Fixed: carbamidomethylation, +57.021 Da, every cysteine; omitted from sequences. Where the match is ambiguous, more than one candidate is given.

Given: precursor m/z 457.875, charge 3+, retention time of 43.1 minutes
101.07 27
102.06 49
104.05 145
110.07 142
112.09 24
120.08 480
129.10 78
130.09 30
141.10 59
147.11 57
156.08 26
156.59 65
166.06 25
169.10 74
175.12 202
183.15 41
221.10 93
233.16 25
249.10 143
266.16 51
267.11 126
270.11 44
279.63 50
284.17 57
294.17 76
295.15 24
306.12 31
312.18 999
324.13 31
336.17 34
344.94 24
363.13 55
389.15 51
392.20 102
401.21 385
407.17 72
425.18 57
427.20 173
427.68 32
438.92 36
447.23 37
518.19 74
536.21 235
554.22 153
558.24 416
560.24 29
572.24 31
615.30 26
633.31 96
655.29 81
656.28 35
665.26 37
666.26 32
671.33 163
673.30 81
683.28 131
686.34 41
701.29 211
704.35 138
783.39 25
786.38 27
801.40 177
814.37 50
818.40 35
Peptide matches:
#1 EHGTEFLMDHR 0.99
Molecular formula: C58H86N18O19S; Matched intensity: 67%; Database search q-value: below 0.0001; Protein match: Asparagine--tRNA ligase (asnC, A0ABN3Z9H5); Protein positions: 107-117; Taxon: Bacillus atrophaeus
Peaks accounted for:
- a1, 102.06
- Imm-M, 104.05
- Imm-H, 110.07
- Imm-R-NH3, 112.09
- Imm-F, 120.08
- y2++, 156.59
- y1, 175.12
- b2-H2O, 249.10
- b2, 267.11
- y4++, 279.63
- y2-H2O, 294.17
- y2-NH3, 295.15
- b3-H2O, 306.12
- y2, 312.18
- b3, 324.13
- y5++, 336.17
- FLM internal, 392.20
- b4-H2O, 407.17
- b4, 425.18
- y3, 427.20
- b5-H2O, 536.21
- b5, 554.22
- y4, 558.24
- y5, 671.33
- b6-H2O, 683.28
- b6, 701.29
- a7, 786.38
- b7, 814.37
- y6, 818.40
Likely interfering peptide: IPAWYHK, charge 2, m/z 457.75; its peaks: y1 147.11, y2 284.17, y3 447.23, y4 633.31, y5 704.35, y6 801.40

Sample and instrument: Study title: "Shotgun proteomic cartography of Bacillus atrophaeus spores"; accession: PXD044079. The sample comes from Bacillus atrophaeus ATCC 9372. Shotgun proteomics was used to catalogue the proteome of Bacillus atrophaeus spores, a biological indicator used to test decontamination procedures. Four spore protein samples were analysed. Conditions of this sample: strain: ATCC 9372; material: spores; extract: SDS-PAGE single band, trypsin digest. The peptides result from digestion with trypsin. Mass spectrometer: Q Exactive HF.